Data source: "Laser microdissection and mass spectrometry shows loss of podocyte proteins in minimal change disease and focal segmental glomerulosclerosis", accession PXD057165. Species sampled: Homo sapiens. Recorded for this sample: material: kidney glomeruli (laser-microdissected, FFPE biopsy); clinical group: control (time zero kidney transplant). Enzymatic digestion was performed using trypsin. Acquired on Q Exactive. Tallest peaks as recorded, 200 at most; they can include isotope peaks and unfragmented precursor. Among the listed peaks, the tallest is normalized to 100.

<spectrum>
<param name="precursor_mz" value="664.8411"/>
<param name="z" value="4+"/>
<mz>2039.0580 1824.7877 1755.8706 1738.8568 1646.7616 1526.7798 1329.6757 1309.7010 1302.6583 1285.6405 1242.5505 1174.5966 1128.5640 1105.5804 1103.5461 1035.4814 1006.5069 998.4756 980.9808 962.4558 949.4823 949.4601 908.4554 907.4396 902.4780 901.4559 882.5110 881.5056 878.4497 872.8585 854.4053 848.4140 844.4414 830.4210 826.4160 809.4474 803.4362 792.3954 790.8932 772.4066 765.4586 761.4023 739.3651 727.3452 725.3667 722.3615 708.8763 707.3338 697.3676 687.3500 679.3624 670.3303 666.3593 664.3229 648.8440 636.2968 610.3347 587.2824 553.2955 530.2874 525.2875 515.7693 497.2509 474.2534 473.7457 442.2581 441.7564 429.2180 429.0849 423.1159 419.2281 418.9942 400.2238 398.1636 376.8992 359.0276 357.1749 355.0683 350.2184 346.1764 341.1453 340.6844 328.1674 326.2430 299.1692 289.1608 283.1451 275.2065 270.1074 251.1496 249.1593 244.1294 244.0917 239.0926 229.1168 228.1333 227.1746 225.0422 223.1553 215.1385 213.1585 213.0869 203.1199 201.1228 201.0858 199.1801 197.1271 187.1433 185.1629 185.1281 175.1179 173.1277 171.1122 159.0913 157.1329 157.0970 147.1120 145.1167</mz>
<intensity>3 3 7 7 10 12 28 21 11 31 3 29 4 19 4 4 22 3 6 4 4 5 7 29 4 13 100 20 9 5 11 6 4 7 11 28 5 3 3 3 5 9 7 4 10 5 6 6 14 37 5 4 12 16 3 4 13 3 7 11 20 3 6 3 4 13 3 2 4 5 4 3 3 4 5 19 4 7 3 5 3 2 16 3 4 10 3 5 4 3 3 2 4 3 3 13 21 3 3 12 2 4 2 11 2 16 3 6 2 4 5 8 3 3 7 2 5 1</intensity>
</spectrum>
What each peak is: 175.1179 (y_1); 223.1553 (a_2); 251.1496 (b_2); 270.1074 (int. GPD); 289.1608 (y_3); 299.1692 (int. LGQ); 341.1453 (int. PDQ); 350.2184 (b_3); 357.1749 (int. DQL); 398.1636 (int. GPDQ); 473.7457 (y_9²⁺); 497.2509 (b_4); 525.2875 (y_5); 530.2874 (y_10²⁺); 610.3347 (b_5); 679.3624 (b_6-H2O); 697.3676 (b_6); 761.4023 (y_7); 772.4066 (y_14²⁺); 826.4160 (b_7-H2O); 844.4414 (b_7); 878.4497 (y_16²⁺); 901.4559 (b_8); 1174.5966 (y_11); 1285.6405 (y_12-NH3); 1302.6583 (y_12); 1526.7798 (y_14-NH3); 1738.8568 (y_16-NH3); 1755.8706 (y_16)
Putative IDs:
#1 HLVM(+15.99)LSFGPDQLQDLGQHVHVGGR (almost certain)
Modified residues: oxidation on M4
Calculated mass: 2655.3340 Da
Mass error: +0.5 ppm
Backbone bonds with an ion: 16 of 23
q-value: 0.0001
Source protein: Protein crumbs homolog 2 (CRB2, Q5IJ48)
Location: 727-750
Taxon: Homo sapiens
Order not fixed by the main ion series: H1-L2, P9-D10, Q11-L12, G16-Q17, H18-V19, H20-V21